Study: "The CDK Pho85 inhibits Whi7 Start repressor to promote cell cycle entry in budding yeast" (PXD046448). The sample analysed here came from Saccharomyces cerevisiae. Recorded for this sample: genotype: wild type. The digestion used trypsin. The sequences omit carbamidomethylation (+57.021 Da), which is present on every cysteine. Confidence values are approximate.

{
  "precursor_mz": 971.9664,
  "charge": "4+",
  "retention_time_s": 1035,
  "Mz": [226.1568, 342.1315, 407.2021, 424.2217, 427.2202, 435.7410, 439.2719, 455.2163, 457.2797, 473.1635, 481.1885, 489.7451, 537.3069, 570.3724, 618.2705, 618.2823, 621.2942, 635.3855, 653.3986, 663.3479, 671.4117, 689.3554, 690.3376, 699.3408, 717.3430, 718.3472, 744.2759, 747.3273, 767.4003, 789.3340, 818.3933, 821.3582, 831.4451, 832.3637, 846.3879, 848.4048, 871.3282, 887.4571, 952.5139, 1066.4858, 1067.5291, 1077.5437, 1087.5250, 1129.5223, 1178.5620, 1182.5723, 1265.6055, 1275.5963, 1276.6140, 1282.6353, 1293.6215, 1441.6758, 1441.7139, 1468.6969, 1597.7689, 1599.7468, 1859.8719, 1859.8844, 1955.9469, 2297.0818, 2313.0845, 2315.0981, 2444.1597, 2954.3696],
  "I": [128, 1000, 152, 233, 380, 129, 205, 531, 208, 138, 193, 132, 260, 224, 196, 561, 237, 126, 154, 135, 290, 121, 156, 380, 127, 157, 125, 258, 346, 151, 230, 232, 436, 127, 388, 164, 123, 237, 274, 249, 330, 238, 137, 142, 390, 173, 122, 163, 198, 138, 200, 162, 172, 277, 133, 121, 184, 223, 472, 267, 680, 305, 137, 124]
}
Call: KQVTLTCM(+15.99)VTDFMPEDIYVEWTNN(+0.98)GKTELNYK, probable, 90%
Formula: C171H262N40O57S3; Calculated monoisotopic mass: 3883.7995 Da; Error: +9.5 ppm; Intensity explained: 50%; Cleavages seen: 16 of 31; Observed mass: 3883.836 Da
Ion assignments:
342.1315  internal PED
407.2021  y3-NH3
424.2217  y3
439.2719  b4-H2O
455.2163  internal PEDI
457.2797  b4
489.7451  b8(2+)
537.3069  y4
570.3724  b5
618.2823  internal PEDIY
653.3986  b6-H2O
671.4117  b6
767.4003  y6
831.4451  b7
952.5139  y8
1067.5291  y9
1077.5437  b9
1265.6055  y11-NH3
1275.5963  b11-H2O
1276.6140  b11-NH3
1282.6353  y11
1293.6215  b11
1468.6969  y12
1597.7689  y13
1859.8844  y15
1955.9469  y16-NH3
2297.0818  y19-NH3